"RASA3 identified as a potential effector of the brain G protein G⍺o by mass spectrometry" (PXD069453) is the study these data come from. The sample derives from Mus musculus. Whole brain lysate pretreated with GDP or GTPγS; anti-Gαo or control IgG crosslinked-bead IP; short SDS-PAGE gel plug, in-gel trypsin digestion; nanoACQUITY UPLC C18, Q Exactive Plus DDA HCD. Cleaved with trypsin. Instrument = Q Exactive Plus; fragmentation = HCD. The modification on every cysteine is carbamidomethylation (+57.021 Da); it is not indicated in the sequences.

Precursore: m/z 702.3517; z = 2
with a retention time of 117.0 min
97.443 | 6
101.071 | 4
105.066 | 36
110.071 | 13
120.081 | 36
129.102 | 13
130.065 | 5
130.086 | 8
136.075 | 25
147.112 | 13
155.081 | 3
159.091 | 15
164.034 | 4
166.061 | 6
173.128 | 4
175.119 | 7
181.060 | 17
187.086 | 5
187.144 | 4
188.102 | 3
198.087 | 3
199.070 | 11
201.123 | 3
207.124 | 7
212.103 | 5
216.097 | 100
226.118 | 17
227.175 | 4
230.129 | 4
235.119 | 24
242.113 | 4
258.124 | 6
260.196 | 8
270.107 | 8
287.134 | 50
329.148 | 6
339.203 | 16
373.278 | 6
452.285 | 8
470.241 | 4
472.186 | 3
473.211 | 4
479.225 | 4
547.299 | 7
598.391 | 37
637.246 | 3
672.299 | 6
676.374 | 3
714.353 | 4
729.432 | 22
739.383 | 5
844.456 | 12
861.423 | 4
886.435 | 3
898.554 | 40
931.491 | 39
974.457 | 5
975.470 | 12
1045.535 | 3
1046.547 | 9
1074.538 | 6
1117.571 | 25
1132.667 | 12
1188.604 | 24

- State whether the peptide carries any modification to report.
  No.

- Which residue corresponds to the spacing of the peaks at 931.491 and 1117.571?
  gap=186.080; residue=tryptophan (W); residue mass=186.079

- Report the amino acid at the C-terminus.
  Lysine, K.

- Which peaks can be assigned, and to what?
  101.071 -> immonium Q; 129.102 -> y1-H2O; 130.086 -> y1-NH3; 147.112 -> y1; 159.091 -> immonium W; 188.102 -> a2; 198.087 -> b2-H2O; 199.070 -> b2-NH3; 216.097 -> b2; 226.118 -> internal PQ; 227.175 -> internal II; 230.129 -> internal AW-CO; 258.124 -> internal AW; 260.196 -> y2; 270.107 -> b3-NH3; 287.134 -> b3; 339.203 -> internal PQI; 373.278 -> y3; 452.285 -> internal PQII; 470.241 -> internal MPQI; 472.186 -> internal DMPQ; 473.211 -> b4; 598.391 -> y5; 729.432 -> y6; 844.456 -> y7; 931.491 -> y8; 1117.571 -> y9; 1188.604 -> y10

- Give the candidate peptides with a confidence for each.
  SQAWSDMPQIIK (confidence 0.99)

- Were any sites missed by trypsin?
  None.